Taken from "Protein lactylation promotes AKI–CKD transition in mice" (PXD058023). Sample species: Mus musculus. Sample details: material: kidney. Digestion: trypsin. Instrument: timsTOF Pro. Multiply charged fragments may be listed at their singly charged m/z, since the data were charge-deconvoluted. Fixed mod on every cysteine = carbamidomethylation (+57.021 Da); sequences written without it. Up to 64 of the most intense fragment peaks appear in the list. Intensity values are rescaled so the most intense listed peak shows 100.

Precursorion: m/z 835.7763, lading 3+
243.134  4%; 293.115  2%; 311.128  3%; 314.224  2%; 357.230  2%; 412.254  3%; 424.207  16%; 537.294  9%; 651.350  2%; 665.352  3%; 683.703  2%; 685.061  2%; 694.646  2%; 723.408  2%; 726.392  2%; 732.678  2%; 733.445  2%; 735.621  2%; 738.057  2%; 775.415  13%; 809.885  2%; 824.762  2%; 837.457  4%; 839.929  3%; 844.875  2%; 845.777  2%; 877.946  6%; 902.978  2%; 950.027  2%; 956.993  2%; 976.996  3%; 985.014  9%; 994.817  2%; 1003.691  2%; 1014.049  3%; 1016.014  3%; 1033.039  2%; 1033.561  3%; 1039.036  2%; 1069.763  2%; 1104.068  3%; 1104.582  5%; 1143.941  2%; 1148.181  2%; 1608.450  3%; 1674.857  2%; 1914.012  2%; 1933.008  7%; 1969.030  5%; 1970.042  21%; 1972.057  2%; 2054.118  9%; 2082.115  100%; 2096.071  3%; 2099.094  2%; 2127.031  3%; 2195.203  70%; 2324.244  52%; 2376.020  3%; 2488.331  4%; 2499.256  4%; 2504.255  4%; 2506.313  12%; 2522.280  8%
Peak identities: [(2082.115, "b19"), (2195.203, "b20"), (2324.244, "b21"), (424.207, "y3"), (537.294, "y4"), (985.014, "b18 2+"), (2054.118, "a19"), (877.946, "b17 2+"), (1969.030, "b18"), (243.134, "int LE"), (412.254, "b4"), (311.128, "y2"), (1104.068, "y19 2+"), (293.115, "y2-H2O"), (1914.012, "y17-NH3"), (1033.039, "b19-NH3 2+"), (1039.036, "y18-NH3 2+"), (956.993, "y17-H2O 2+")]
Match: ANIIYPGHGPVIHNAEAK[hydroxyisobutyryl]ILEY
Probability correct: 40%
Observed mass: 2504.307 Da